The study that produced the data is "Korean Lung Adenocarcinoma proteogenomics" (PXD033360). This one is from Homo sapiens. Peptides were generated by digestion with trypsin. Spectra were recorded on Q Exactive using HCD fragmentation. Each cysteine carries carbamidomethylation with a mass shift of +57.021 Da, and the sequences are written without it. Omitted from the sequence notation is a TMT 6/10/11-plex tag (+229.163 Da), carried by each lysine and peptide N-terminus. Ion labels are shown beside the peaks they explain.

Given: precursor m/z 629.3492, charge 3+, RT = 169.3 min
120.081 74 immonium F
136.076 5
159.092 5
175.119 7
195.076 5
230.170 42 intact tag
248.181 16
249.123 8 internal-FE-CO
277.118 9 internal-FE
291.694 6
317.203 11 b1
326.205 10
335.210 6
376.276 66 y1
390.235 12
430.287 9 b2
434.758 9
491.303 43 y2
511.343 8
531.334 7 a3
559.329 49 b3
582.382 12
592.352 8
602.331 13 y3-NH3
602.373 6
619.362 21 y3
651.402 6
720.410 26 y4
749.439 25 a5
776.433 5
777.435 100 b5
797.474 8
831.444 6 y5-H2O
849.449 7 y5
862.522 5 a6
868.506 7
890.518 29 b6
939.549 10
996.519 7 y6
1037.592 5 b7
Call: SLEAFIFETQDK
Match probability: 0.99
Other contenders: none
Modifications: only the fixed ones | Elemental formula: C81[13C]8H138N16[15N]2O26 | Mass error: +1.0 ppm | Backbone bonds with an ion: 10 of 11 | Protein's organism: Homo sapiens | Observed mass: 1885.026 Da | Termini: one end was not made by the enzyme | Order taken from the database: A4-F5